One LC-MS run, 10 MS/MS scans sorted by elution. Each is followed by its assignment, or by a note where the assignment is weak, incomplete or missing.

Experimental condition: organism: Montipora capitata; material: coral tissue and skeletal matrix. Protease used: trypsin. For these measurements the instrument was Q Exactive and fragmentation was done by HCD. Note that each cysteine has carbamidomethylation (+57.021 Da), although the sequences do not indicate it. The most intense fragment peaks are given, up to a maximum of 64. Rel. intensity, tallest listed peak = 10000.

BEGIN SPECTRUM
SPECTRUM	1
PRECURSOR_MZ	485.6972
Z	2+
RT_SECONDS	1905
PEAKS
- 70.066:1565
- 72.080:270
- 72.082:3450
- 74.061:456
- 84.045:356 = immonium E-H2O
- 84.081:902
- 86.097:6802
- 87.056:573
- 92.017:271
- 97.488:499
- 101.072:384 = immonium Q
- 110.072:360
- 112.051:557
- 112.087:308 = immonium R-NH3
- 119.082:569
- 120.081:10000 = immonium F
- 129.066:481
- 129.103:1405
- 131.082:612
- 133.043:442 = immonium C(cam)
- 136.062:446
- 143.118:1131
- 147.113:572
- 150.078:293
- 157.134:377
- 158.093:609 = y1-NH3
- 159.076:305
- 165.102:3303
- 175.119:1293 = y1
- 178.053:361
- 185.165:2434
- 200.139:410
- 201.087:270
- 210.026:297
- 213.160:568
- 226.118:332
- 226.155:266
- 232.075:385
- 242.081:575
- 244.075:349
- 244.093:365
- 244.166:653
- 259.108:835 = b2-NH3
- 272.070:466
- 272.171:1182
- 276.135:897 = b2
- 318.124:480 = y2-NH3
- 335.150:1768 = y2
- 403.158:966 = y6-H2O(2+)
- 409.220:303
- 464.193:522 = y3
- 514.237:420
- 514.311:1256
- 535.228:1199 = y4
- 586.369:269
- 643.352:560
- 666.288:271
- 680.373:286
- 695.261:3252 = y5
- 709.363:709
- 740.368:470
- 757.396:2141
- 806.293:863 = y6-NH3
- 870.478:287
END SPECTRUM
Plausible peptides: {"FQCAECR": 0.99}
Chemical formula: C38H59N13O13S2
Cleavages seen: 5 of 6
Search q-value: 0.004
Observed mass: 969.380 Da

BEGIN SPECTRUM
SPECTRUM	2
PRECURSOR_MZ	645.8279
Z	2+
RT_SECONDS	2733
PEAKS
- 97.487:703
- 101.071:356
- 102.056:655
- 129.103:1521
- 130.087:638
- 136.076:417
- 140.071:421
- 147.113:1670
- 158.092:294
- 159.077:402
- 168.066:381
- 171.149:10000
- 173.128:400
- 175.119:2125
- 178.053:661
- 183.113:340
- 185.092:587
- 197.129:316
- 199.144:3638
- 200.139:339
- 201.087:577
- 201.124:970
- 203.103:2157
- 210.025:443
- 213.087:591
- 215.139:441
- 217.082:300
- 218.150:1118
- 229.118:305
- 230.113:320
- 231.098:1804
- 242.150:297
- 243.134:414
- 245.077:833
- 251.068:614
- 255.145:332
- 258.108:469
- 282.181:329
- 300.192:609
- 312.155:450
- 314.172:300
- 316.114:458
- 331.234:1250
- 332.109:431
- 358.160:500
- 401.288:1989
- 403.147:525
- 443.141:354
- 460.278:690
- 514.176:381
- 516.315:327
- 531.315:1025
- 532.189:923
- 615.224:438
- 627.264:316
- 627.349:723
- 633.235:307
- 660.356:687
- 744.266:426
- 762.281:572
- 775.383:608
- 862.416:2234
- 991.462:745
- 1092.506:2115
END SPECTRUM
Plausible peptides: no reliable match
Observed mass: 1289.641 Da

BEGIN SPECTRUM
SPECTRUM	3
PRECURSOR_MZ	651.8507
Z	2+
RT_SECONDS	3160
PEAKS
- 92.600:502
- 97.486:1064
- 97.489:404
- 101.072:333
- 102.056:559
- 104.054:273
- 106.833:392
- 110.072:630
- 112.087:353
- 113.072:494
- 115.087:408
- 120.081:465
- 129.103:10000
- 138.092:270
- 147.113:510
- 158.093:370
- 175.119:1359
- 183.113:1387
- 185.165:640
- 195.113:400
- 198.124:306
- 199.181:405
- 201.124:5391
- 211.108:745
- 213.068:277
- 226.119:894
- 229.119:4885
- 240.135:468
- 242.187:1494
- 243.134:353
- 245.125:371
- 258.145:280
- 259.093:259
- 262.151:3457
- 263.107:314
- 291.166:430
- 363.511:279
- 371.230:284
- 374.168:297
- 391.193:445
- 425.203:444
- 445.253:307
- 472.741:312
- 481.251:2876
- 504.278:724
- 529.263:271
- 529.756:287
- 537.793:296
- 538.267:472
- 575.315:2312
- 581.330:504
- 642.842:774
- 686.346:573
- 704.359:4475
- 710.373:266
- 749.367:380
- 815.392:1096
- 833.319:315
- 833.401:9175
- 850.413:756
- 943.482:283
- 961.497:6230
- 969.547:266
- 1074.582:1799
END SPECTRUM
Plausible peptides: unknown
Observed mass: 1301.687 Da

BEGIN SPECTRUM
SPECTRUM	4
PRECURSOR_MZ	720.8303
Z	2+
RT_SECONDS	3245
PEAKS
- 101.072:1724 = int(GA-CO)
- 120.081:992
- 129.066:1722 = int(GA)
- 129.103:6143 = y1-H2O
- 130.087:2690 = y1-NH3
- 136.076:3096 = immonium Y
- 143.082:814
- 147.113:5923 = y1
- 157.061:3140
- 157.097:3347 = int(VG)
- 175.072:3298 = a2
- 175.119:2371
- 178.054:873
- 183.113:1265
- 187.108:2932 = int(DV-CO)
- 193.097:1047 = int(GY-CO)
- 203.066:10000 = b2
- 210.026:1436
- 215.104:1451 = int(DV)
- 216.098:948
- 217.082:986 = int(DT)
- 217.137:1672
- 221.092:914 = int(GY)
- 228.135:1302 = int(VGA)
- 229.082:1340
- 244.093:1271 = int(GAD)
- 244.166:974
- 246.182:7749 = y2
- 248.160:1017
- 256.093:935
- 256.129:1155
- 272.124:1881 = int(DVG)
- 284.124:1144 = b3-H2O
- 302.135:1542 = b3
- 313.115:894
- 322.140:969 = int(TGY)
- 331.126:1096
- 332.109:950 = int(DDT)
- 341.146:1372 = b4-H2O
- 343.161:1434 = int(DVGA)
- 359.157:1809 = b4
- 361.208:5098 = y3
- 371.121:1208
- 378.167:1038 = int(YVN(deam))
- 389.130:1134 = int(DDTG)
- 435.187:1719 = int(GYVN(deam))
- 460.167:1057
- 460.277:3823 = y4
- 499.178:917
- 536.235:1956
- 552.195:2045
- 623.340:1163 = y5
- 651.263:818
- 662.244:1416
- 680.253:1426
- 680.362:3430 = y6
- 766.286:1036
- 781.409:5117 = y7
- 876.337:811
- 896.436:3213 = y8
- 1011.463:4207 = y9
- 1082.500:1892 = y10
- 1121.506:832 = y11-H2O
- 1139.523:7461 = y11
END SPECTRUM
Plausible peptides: {"SDVGADDTGYVN(deam)VK": 0.99}
Chemical formula: C60H93N15O26
Cleavages seen: 12 of 13
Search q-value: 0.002
Observed mass: 1439.646 Da

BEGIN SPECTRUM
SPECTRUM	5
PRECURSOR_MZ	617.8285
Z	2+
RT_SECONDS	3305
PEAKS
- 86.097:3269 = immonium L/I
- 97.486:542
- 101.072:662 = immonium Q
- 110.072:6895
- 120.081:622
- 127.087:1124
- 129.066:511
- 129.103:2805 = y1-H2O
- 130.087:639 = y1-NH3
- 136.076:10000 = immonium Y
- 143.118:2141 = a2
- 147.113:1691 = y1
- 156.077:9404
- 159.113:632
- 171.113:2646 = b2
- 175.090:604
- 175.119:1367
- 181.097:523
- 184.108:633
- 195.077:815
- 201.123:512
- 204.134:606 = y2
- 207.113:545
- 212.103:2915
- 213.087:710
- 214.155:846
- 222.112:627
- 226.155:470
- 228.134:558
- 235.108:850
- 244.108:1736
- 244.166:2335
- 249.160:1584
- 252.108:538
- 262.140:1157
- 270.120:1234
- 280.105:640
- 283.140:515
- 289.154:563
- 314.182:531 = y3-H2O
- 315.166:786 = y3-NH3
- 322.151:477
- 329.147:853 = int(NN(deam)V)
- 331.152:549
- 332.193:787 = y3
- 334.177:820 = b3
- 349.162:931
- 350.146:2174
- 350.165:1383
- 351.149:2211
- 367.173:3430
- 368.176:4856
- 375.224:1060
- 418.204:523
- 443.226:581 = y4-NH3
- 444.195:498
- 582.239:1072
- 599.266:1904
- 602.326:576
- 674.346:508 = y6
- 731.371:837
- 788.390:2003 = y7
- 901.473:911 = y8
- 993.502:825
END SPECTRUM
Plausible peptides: {"VAYLNN(deam)VQQGK": 0.75, "VAYLNNVQ(deam)QGK": 0.20}
Observed mass: 1233.642 Da

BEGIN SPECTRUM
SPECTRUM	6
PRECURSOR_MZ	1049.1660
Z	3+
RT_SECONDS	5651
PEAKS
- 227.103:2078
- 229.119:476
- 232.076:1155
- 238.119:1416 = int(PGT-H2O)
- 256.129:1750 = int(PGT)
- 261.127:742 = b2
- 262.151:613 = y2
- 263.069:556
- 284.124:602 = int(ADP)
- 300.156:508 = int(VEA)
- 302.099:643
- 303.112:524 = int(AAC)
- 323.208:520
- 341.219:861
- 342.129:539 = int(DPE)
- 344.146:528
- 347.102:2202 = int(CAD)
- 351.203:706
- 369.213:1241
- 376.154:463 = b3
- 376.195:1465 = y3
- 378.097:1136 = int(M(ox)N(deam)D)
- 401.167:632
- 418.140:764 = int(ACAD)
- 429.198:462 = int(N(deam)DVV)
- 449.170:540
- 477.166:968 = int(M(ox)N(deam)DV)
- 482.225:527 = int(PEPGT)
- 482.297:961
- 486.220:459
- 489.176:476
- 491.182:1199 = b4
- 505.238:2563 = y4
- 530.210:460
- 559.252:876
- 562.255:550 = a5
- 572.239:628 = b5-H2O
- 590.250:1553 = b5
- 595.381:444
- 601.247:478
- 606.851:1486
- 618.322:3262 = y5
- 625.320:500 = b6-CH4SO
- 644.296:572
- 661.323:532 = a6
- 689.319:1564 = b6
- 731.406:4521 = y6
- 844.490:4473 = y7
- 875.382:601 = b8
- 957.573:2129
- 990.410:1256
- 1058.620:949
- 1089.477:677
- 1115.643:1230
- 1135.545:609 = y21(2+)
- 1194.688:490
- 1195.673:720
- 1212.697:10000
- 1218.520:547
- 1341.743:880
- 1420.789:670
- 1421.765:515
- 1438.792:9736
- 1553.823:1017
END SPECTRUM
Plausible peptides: {"LM(ox)N(deam)DVVGEEVEAACADPEPGTVILLENSR isolated at M+1": 0.90}
Chemical formula: C131H214N34O51S2
Cleavages seen: 12 of 28
Observed mass: 3144.476 Da (M+1 peak)

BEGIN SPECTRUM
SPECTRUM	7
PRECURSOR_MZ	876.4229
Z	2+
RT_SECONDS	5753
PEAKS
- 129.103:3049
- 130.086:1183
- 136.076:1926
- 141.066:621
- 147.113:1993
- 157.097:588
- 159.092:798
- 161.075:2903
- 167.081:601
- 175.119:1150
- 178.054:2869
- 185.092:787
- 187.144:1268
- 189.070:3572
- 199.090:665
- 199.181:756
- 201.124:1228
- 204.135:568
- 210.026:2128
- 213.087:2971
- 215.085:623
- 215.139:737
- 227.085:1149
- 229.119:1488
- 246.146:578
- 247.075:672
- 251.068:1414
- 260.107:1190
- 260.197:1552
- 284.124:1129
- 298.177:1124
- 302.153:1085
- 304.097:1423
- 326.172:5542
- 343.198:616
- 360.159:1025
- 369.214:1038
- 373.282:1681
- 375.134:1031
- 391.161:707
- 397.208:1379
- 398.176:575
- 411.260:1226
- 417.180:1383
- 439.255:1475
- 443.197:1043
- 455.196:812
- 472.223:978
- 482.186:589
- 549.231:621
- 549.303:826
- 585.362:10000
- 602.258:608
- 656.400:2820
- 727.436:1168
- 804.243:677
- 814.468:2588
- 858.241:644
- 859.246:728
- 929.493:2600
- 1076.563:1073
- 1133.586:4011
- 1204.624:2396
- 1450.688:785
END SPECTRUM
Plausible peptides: no peptide assigned
Observed mass: 1750.831 Da

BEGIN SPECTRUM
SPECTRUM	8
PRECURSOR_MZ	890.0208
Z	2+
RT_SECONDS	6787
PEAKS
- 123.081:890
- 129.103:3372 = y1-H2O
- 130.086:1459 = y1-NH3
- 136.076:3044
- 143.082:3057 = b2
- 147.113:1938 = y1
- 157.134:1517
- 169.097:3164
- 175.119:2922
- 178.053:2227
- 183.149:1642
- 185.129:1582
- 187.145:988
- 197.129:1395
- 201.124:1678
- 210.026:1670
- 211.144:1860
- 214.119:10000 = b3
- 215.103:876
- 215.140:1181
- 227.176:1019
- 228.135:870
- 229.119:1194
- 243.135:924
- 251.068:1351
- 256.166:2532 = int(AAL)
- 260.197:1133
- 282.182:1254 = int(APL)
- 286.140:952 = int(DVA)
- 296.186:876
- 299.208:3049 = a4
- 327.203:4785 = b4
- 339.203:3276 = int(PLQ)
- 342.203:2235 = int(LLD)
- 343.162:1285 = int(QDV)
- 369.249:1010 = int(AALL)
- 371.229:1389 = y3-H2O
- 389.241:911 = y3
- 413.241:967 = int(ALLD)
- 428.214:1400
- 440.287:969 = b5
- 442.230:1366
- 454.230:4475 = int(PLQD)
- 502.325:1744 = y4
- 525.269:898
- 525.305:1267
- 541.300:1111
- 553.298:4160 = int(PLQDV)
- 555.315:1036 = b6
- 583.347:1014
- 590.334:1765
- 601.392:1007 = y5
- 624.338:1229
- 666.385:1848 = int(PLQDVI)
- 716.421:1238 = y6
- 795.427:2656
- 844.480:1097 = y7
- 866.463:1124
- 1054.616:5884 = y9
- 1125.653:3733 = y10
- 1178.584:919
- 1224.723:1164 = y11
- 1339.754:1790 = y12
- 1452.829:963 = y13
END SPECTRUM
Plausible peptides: {"AAALLDVAPLQDVIE(me)VK": 0.55}
Observed mass: 1778.027 Da

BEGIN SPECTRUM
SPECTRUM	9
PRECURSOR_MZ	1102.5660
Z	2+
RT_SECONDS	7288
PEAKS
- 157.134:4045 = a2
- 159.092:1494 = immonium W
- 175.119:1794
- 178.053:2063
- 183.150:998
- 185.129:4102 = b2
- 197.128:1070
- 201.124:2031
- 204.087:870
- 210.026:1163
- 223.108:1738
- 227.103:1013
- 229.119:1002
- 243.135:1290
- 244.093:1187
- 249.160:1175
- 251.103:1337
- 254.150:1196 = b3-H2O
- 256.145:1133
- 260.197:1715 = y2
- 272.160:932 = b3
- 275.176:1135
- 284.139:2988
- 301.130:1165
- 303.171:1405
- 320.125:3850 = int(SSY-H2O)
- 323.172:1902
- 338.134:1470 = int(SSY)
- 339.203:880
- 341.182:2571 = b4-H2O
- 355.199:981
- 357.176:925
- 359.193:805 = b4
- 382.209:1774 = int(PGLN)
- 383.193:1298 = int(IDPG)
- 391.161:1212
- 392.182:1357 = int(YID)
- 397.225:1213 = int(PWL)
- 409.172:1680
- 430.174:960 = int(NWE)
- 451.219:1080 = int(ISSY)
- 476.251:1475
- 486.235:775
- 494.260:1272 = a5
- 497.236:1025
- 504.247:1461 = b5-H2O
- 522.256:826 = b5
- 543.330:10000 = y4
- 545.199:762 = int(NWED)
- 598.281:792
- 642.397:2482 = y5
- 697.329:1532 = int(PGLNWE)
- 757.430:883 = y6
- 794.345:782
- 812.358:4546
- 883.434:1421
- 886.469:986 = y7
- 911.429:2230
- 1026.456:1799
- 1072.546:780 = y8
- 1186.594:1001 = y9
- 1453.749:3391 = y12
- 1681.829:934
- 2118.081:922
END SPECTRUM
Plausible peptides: {"AISSYIDPGLNWEDVPWLK isolated at M+1": 0.99}
Chemical formula: C104H151N23O30
Cleavages seen: 12 of 18
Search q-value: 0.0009
Observed mass: 2203.117 Da (M+1 peak)

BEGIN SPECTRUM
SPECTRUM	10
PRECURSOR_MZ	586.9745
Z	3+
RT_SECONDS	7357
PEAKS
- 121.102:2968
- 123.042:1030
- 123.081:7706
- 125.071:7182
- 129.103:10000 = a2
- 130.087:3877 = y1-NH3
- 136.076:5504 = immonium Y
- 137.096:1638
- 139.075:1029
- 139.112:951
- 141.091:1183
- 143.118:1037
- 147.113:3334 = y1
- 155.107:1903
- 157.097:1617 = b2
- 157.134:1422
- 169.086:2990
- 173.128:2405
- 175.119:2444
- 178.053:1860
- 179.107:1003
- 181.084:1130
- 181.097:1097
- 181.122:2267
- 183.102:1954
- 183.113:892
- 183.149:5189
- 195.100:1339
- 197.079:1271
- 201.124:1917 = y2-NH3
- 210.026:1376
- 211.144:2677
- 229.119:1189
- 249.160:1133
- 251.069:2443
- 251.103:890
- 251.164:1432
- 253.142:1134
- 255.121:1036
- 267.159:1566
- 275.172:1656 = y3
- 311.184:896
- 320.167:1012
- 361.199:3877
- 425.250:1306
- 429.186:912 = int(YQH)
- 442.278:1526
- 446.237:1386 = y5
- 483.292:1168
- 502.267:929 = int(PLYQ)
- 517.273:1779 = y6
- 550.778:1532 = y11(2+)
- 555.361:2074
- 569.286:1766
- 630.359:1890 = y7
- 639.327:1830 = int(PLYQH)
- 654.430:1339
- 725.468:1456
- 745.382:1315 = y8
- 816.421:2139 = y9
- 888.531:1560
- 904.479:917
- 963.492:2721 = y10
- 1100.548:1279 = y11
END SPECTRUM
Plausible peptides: {"GVPLYQHFADLAGNGAK isolated at M+1": 0.99}
Chemical formula: C80H120N22O23
Cleavages seen: 10 of 16
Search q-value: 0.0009
Observed mass: 1757.902 Da (M+1 peak)